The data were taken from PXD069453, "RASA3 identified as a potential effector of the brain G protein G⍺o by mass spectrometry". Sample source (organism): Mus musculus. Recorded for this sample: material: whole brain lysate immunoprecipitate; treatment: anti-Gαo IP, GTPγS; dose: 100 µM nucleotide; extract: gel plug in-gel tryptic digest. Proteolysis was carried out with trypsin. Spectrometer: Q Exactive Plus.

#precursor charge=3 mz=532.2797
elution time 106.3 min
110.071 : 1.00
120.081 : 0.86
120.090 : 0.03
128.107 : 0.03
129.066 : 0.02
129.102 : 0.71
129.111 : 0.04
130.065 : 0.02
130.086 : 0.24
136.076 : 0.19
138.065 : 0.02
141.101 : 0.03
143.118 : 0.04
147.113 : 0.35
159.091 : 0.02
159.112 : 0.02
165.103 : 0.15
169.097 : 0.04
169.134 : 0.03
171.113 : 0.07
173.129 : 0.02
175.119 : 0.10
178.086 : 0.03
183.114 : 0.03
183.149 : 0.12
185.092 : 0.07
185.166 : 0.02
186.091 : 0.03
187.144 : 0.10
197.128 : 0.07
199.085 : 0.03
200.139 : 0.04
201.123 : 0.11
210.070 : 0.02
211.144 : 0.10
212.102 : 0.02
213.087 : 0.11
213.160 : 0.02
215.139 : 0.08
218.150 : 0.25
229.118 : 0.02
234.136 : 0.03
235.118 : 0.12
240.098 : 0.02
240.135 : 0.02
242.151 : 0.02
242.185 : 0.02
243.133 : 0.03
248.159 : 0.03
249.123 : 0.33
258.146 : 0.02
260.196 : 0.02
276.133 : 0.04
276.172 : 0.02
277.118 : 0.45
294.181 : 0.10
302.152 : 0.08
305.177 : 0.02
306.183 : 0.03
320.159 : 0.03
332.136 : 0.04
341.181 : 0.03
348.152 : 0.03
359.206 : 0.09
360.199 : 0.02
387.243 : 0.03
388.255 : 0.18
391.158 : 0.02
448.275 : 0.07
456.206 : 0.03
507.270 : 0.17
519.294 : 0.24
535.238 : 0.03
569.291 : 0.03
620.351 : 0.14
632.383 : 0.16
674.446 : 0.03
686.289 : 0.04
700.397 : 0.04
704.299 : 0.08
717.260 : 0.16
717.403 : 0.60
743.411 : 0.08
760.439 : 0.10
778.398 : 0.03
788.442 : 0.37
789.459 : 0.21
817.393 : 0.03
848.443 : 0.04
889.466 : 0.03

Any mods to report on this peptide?
The answer is no.

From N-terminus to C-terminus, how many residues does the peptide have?
It contains 14 residues.

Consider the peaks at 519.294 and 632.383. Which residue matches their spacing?
gap=113.089; residue=leucine or isoleucine (L/I); residue mass=113.084

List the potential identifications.
HPDKDLEQLMGIAK [0.99]

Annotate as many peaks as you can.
[(110.07, "immonium H"), (129.10, "y1-H2O"), (130.09, "y1-NH3"), (147.11, "y1"), (200.14, "y2-H2O"), (201.12, "y2-NH3"), (218.15, "y2"), (235.12, "b2"), (242.15, "int GIA"), (302.15, "int LMG"), (332.14, "b3-H2O"), (341.18, "int PDK"), (388.26, "y4"), (456.21, "int PDKD"), (519.29, "y5"), (569.29, "int PDKDL"), (632.38, "y6"), (743.41, "y7-NH3"), (760.44, "y7")]

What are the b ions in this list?
b2.